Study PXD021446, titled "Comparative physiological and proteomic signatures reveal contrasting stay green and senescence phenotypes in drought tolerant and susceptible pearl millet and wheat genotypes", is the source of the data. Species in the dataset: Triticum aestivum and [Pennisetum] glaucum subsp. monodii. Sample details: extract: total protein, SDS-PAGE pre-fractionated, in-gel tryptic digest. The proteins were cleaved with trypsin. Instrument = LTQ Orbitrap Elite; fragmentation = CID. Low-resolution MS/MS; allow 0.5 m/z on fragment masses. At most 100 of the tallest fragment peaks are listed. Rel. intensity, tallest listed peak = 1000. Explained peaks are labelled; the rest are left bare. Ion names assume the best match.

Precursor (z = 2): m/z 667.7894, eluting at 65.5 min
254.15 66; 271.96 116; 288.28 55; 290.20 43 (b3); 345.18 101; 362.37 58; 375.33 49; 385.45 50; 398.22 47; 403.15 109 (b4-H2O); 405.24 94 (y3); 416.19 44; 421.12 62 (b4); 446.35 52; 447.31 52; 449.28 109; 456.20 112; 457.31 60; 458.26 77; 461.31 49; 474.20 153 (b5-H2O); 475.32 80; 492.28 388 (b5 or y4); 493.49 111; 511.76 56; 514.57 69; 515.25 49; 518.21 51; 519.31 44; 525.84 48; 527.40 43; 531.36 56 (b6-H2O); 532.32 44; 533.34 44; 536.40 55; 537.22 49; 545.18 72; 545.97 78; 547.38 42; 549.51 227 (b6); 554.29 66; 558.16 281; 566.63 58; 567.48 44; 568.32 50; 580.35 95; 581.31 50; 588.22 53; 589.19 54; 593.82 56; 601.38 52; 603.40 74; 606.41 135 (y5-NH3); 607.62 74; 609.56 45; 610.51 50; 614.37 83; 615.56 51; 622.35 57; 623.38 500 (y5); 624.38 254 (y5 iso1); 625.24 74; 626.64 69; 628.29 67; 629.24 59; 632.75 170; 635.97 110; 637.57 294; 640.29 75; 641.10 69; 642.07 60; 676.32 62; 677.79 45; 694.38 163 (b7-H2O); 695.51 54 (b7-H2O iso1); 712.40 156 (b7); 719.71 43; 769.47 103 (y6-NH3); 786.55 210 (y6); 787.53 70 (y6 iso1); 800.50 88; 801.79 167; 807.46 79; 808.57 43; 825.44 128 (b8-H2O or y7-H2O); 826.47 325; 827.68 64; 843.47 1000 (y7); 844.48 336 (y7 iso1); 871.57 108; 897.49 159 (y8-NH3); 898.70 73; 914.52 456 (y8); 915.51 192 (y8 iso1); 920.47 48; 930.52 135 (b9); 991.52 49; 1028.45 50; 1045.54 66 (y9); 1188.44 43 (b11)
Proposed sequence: DSSMAGYMSSK(+43.01)K
Probability: 0.85
Competing matches: other (prob. 0.15)
Modified residues: carbamylation on K11
Chemical formula: C53H87N15O21S2
Theoretical neutral mass: 1333.5642 Da
Mass error: +0.0 ppm
Explained intensity: 49%
Residues the ladder does not order: D1-S3, M8-S9, S10-K11